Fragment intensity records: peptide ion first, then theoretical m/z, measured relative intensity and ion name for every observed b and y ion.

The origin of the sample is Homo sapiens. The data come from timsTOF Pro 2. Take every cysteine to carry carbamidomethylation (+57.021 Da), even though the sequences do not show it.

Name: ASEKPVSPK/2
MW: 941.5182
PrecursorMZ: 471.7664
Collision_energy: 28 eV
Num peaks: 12
244.166 40 y2
331.198 42 y3
416.214 50 b4
430.266 39 y4
513.267 42 b5
527.319 100 y5
612.335 41 b6
655.414 36 y6
699.367 88 b7
784.456 47 y7
796.420 41 b8
871.488 33 y8

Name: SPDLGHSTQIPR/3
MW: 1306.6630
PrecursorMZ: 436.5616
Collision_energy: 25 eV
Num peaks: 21
272.172 57 y2
300.119 34 b3
385.256 38 y3
398.185 31 b8²⁺
413.203 28 b4
419.730 35 y7²⁺
448.241 37 y8²⁺
504.783 31 y9²⁺
513.314 54 y4
562.296 100 y10²⁺
567.283 14 b11²⁺
607.283 30 b6
610.823 54 y11²⁺
614.362 34 y5
694.315 23 b7
701.394 89 y6
795.363 13 b8
838.453 22 y7
895.474 30 y8
923.422 36 b9
1008.559 33 y9

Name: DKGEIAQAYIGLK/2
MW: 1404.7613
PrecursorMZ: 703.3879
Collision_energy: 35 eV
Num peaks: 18
244.129 55 b2
317.218 37 y3
430.193 55 b4
430.302 36 y4
543.277 100 b5
593.366 40 y5
614.314 37 b6
664.403 16 y6
742.373 36 b7
792.461 62 y7
813.410 69 b8
863.499 87 y8
976.473 41 b9
976.583 16 y9
1089.557 7 b10
1105.625 20 y10
1162.647 63 y11
1259.663 46 b12

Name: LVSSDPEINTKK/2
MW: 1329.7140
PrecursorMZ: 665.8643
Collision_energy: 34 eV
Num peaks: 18
213.160 22 b2
275.208 19 y2
300.192 49 b3
387.224 18 b4
490.298 22 y4
502.251 37 b5
603.382 12 y5
728.346 20 b7
732.425 23 y6
829.478 100 y7
841.430 16 b8
944.505 21 y8
955.473 22 b9
1031.537 23 y9
1056.521 14 b10
1118.569 69 y10
1184.616 9 b11
1217.637 9 y11

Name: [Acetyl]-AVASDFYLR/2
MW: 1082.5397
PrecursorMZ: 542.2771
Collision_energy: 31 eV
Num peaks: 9
213.123 7 b2
284.160 10 b3
288.203 11 y2
451.266 11 y3
598.335 19 y4
713.362 15 y5
800.394 68 y6
871.431 100 y7
970.499 8 y8

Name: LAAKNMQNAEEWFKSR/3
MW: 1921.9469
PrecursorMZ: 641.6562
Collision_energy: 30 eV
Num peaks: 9
526.762 72 y8²⁺
831.409 51 b14²⁺
834.402 75 y13²⁺
852.436 66 y6
869.920 100 y14²⁺
871.445 16 b8
905.439 63 y15²⁺
981.479 81 y7
1052.516 68 y8